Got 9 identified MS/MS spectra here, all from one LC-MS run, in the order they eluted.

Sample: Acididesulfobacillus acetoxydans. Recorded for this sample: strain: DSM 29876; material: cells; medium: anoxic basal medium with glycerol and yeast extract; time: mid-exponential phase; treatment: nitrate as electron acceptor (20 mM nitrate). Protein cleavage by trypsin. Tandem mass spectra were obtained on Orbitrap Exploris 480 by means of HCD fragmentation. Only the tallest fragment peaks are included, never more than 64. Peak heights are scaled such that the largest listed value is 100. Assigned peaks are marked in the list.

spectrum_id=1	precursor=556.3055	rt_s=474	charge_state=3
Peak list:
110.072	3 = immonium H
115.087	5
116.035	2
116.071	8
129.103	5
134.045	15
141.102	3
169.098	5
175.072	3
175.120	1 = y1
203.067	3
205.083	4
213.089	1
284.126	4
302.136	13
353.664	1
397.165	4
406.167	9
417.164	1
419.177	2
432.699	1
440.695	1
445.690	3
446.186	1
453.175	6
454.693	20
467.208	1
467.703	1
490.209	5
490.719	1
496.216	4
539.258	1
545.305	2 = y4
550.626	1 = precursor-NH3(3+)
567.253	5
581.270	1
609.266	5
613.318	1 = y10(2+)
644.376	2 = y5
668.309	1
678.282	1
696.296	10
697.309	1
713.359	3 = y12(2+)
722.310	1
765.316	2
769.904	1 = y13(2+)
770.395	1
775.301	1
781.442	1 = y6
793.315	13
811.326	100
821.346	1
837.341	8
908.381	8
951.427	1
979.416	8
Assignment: KLAEQSTQHVQEIR
P(correct): 90%
Order taken from the database: A3-E4, Q5-Q8, Q11-I13
Further peaks fit a co-eluting peptide: DSGVHAEDPAD (2+), giving y1 134.045 | b2 203.067 | y2 205.083 | y3 302.136 | y4 417.164 | b5 496.216 | b6 567.253 | b7 696.296 | b8 811.326 | b9 908.381 | b10 979.416

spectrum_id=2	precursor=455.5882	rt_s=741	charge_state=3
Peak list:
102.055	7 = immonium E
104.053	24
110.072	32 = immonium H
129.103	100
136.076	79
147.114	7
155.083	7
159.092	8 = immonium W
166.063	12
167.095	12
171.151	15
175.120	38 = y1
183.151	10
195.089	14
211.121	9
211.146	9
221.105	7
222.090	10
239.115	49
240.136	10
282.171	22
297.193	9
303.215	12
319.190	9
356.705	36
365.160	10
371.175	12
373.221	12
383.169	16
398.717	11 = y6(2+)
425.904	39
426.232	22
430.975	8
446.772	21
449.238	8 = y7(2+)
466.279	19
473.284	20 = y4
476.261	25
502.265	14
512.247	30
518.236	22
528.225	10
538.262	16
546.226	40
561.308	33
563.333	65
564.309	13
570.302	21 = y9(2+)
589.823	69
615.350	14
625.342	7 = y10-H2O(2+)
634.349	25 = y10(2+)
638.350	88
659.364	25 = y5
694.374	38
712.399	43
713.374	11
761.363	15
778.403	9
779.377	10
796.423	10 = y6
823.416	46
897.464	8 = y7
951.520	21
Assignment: PKELTHWQVAR
P(correct): 90%
Order taken from the database: E3-L4, Q8-A10
Further peaks fit a co-eluting peptide: THSGYPGGLKEMPYKR (4+), giving b2 239.115 | y2 303.215 | b4 383.169 | y3 466.279 | y4 563.333 | y5 694.374 | y6 823.416

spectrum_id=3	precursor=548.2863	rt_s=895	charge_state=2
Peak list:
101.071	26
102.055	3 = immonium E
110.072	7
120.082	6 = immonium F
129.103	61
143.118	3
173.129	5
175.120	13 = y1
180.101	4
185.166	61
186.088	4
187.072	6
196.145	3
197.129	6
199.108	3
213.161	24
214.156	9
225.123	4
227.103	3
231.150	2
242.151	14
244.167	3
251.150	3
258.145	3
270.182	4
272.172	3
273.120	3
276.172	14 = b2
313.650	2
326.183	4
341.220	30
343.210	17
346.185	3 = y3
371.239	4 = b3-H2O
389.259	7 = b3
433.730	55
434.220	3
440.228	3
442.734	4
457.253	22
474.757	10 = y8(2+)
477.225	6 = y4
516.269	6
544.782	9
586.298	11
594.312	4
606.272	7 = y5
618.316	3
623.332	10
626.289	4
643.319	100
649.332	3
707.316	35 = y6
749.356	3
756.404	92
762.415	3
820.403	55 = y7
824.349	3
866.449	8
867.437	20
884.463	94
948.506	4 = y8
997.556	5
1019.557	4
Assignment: FKITEMGNR
P(correct): 99%
Order taken from the database: G7-N8
Further peaks fit a co-eluting peptide: VIQLGENPAR (2+), giving b2 213.161 | b3 341.220 | y3 343.210 | y4 457.253 | y5 586.298 | y6 643.319 | y7 756.404 | y8 884.463

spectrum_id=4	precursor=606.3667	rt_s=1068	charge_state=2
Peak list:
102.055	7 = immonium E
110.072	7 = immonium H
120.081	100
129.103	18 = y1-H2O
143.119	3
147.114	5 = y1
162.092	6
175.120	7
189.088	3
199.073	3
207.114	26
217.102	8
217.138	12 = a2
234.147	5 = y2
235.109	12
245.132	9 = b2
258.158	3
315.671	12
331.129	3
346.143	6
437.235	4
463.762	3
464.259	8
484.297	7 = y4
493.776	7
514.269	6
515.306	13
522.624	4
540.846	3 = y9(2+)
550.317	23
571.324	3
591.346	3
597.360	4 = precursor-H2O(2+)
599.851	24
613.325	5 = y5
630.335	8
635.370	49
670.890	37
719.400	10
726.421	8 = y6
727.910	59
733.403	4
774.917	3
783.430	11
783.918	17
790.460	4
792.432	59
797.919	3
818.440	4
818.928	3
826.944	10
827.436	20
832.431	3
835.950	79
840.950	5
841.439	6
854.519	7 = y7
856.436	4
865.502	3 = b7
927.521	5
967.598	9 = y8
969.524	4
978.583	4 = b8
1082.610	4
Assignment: MLLKLEHLSK
P(correct): 90%
Order taken from the database: none

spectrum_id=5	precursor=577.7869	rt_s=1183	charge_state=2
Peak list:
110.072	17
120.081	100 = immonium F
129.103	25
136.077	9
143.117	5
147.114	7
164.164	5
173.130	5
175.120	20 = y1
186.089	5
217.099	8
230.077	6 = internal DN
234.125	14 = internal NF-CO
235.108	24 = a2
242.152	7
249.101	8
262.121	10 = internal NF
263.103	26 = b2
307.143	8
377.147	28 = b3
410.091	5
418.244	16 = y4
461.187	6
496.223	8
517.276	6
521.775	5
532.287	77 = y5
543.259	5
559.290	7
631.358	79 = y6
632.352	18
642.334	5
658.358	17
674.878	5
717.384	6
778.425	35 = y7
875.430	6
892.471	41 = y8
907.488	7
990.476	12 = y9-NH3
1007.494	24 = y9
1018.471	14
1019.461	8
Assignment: FDNFVNGSVR
P(correct): 99%
Order taken from the database: G7-V9

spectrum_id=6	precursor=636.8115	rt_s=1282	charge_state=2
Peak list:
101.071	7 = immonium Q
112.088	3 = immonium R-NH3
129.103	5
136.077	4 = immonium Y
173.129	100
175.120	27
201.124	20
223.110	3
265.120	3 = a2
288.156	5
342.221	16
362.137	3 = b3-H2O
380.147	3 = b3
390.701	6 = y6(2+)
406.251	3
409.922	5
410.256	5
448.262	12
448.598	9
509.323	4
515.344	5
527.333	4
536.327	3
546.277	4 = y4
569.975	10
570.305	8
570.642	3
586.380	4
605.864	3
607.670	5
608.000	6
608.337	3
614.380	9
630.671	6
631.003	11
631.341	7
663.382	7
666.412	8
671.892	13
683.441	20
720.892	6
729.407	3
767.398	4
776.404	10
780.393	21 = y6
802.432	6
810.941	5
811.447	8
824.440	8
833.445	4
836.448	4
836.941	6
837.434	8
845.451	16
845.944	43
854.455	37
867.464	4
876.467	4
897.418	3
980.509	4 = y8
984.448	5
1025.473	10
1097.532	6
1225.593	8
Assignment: EYSLPHWQRG
P(correct): 90%
Order taken from the database: E1-Y2, P5-H6, W7-G10
Further peaks fit a co-eluting peptide: SISYDDRFIQPAAIRR (3+), giving y1 175.120 | b2 201.124 | b3 288.156 | y4 515.344 | y5 586.380 | b8 984.448 | b9 1097.532 | b10 1225.593

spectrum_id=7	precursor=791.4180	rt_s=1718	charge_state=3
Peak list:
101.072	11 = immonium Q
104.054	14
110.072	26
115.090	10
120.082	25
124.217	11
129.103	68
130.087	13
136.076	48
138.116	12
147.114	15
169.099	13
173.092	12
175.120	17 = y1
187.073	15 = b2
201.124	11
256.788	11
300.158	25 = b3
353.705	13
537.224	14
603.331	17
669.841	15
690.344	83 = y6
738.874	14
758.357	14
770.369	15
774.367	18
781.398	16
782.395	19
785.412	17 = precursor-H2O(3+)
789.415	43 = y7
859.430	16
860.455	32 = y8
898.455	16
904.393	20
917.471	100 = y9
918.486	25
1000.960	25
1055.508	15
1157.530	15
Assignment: EGLLGVKQESLDSVGAVSEEVAR
P(correct): 90%
Order taken from the database: E1-G2, L4-V14, S18-A22

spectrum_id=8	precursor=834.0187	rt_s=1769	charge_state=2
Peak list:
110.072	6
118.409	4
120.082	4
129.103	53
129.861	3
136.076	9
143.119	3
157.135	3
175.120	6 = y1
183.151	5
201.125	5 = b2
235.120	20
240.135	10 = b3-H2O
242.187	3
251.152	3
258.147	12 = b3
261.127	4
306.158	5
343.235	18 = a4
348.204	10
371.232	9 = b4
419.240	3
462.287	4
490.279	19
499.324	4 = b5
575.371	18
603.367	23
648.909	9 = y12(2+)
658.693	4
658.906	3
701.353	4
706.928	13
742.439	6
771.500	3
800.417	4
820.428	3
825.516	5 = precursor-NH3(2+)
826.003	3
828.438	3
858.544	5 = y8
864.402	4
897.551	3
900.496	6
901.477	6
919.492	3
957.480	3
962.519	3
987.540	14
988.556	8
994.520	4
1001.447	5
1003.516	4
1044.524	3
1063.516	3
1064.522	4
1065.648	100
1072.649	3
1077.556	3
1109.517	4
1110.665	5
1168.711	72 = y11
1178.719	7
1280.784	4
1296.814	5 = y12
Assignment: LSGLKPNVSVLVATIR
P(correct): 90%
Order taken from the database: L1-S2, P6-V8, S9-I15

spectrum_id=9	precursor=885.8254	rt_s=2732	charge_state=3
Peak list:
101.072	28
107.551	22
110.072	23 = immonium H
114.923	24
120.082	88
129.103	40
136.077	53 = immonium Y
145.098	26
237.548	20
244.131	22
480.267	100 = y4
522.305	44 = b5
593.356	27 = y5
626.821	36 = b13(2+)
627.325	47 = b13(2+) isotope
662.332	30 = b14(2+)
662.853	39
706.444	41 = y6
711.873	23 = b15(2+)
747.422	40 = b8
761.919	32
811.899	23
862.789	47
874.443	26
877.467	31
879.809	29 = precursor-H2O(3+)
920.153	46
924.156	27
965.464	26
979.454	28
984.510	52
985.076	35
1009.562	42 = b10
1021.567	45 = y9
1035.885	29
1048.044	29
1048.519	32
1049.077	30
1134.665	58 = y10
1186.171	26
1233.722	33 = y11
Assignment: HSILAPGAYVGEGAVVLDSILLPHAR
P(correct): 90%
Order taken from the database: H1-A5, P6-A8, Y9-V10, G11-G13, D18-I20, P23-R26